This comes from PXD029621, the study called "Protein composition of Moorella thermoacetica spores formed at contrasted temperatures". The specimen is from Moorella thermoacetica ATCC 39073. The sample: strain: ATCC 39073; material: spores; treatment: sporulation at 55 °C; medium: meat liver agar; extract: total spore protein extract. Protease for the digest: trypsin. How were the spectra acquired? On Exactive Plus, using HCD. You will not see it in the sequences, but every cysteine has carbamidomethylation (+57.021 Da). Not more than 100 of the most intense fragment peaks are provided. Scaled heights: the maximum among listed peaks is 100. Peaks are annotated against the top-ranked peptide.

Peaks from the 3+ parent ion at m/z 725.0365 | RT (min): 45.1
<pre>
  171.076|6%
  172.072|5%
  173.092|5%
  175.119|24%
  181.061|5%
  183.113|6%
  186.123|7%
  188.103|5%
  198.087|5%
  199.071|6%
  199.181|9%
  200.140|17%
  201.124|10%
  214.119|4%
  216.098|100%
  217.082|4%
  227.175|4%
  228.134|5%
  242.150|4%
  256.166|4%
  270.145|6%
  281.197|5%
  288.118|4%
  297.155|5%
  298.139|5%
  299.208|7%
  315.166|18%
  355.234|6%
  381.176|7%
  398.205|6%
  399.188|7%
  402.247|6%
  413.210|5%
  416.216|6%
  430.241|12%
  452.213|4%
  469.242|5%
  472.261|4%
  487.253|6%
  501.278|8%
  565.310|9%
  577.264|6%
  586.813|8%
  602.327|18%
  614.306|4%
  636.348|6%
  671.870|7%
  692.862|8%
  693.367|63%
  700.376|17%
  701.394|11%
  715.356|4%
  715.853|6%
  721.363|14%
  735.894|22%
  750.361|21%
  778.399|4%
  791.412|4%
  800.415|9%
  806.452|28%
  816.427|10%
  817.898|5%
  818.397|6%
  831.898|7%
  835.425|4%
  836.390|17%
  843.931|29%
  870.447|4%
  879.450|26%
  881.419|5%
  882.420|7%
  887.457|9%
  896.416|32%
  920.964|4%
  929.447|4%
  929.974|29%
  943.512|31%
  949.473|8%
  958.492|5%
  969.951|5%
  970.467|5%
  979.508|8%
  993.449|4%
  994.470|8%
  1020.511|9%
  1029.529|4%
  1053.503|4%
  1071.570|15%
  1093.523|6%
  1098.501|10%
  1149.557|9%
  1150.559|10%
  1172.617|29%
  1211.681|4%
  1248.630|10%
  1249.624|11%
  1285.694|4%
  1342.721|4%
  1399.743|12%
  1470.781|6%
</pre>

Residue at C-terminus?
Arginine (R)

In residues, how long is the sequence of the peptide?
The peptide has 21 residues.

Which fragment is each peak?
internal TA	173.092
y1	175.119
internal VT-H2O	183.113
internal NV-CO	186.123
a2	188.103
b2-H2O	198.087
b2-NH3	199.071
internal QV-CO	200.140
internal VT	201.124
internal NV	214.119
b2	216.098
internal SE	217.082
internal QV	228.134
internal IGA	242.150
internal ASE	288.118
b3-H2O	297.155
b3-NH3	298.139
b3	315.166
b4-H2O	398.205
b4-NH3	399.188
y3	402.247
b4	416.216
b5-H2O	469.242
y8^2+	472.261
b5	487.253
y4	565.310
y10^2+	586.813
y5	636.348
y12^2+	671.870
y6	693.367
y13^2+	700.376
y14^2+	735.894
y15-H2O^2+	791.412
y15^2+	800.415
y7	806.452
y16-NH3^2+	835.425
y16^2+	843.931
y17-H2O^2+	870.447
y17^2+	879.450
y18-H2O^2+	920.964
y18^2+	929.974
y8	943.512
y19^2+	979.508
y9	1071.570
y10	1172.617
y11	1285.694
y12	1342.721
y13	1399.743
y14	1470.781

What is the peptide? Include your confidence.
TNVTASEAGGITQHIGAYQVR (99%)

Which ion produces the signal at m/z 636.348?
What appears at m/z 636.348 is y5, namely the last 5 residues (AYQVR), charge 1+.